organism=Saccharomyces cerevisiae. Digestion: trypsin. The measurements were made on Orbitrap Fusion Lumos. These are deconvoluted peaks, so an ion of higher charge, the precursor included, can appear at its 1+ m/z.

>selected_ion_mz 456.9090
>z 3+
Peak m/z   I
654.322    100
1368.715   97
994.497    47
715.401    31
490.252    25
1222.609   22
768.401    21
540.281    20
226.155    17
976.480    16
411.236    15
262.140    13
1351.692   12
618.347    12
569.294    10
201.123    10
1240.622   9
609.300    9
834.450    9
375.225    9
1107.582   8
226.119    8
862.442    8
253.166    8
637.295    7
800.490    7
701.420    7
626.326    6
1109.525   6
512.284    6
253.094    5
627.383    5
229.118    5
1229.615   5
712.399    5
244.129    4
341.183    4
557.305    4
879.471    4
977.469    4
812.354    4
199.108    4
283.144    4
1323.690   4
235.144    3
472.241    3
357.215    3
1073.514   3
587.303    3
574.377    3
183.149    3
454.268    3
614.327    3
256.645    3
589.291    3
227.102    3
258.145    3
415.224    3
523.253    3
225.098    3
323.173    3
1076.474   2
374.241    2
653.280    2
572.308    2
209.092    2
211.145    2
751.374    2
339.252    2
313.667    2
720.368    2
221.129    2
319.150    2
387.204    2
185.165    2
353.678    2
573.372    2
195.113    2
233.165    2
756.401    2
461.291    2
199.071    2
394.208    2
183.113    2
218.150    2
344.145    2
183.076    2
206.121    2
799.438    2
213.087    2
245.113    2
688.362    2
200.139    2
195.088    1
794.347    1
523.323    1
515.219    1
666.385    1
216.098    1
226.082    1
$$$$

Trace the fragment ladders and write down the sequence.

Neutral mass 1367.705 Da (precursor m/z 456.9090, 3+).

y ladder from the C-terminus, baseline water + proton = 19.018:
y2 262.140: +243.122 = maybe D + K, or R + S; order not shown
y3 375.225: +113.085 = L/I
y4 490.252: +115.027 = D
y5 618.347: +128.095 = K
y6 715.401: +97.054 = P
y 1073.514: +358.113 = an unresolved gap
y 1229.615: +156.101 = R
Gap from the last y ion to MH+: 139.10 = L/I with the terminal +26.02

b series, read from the N-terminus, starting from a proton (1.007):
b 411.236: +410.229 = an unresolved gap
b 540.281: +129.045 = E
b 654.322: +114.041 = N
b 751.374: +97.052 = P
b 879.471: +128.097 = K
b 994.497: +115.026 = D
b 1107.582: +113.085 = L/I
b 1222.609: +115.027 = D
Subtract the last b ion from the whole peptide (MH+, less water): 128.09 = K

From b 411.236, y 1073.514 and the neutral mass: 115.03 = D

(+26)-LRDENPKDLDK is the matched peptide, and its calculated mass is 1367.704 Da. Note that the steps do not separate L from I.

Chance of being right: 0.90
Annotation:
y2: 262.14
y3: 375.23
y4: 490.25
y5: 618.35
y6: 715.40
y7^2+: 415.22
y9: 1073.51
y10: 1229.62
b3: 411.24
b3^2+: 206.12
b4: 540.28
b5: 654.32
b6: 751.37
b7: 879.47
b8: 994.50
b9: 1107.58
b10: 1222.61
y2-18: 244.13
y2-17: 245.11
y3-18: 357.22
y4-18: 472.24
b3-17: 394.21
b4-17: 523.25
b5-17: 637.30
b5-17^2+: 319.15
b7-17: 862.44
b8-18: 976.48
b8-17: 977.47
a4: 512.28
a5: 626.33
precursor: 1368.72
int. DL-28: 201.12
int. PK: 226.16
int. DL: 229.12
int. PKD: 341.18
int. DLD: 344.15
int. PKDL: 454.27
int. RDEN: 515.22
int. PKDLD: 569.29